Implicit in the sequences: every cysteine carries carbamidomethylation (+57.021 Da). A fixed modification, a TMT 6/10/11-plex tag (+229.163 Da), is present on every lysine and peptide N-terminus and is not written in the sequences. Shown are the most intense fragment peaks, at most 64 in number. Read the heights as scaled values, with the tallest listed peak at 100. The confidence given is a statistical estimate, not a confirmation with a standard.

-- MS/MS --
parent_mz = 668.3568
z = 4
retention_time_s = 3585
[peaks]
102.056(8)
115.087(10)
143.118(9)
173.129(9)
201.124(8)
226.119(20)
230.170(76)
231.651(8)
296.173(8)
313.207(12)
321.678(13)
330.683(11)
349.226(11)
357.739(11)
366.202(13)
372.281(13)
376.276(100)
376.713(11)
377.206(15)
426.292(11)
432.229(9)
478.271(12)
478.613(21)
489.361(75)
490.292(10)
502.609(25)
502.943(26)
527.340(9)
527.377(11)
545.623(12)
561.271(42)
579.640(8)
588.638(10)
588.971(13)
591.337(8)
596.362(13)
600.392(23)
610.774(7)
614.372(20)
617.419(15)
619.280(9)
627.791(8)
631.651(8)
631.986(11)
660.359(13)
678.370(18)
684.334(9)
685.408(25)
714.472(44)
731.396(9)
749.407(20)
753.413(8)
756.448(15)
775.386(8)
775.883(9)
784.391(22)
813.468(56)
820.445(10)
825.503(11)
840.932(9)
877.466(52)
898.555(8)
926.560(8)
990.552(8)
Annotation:
102.056,imm. E
173.129,int IS-CO
201.124,int IS
226.119,int PQ
230.170,whole tag
349.226,y4-NH3 2+
357.739,y4 2+
376.276,y1
377.206,b1
426.292,b2-CH4SO
489.361,y2
490.292,b2
527.340,b3-CH4SO
561.271,y7-H2O 2+
591.337,b3
600.392,y3-NH3
614.372,b4-CH4SO
617.419,y3
619.280,y8-NH3 2+
627.791,y8 2+
660.359,b4-H2O
678.370,b4
684.334,y9 2+
685.408,b5-CH4SO
714.472,y4
731.396,b5-H2O
749.407,b5
756.448,b6-CH4SO
775.386,y11-H2O 2+
775.883,y11-NH3 2+
784.391,y11 2+
813.468,b7-CH4SO
820.445,b6
825.503,y5-H2O
840.932,y12 2+
877.466,b7
990.552,b8
Proposed peptide: M(ox)ITSAAGIISLLDEEEPQLK plus a calcium ion in place of two protons (+37.947 Da), site not determined [probable, 90%]
Source protein: 26S proteasome non-ATPase regulatory subunit 1 (Psmd1, Q3TXS7); Observed mass: 2669.398 Da

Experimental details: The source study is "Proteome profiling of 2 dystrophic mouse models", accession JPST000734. The sample was prepared from Mus musculus. Recorded for this sample: strain: C57BL/6 background; material: tibialis anterior muscle; health: mixed: healthy and Duchenne muscular dystrophy models; multiplexed genotypes: wild type, mdx, mdx52 (3 mice each); fraction: IEF fraction 26. Cleavage enzyme: trypsin. Instrument = Q Exactive; fragmentation = HCD.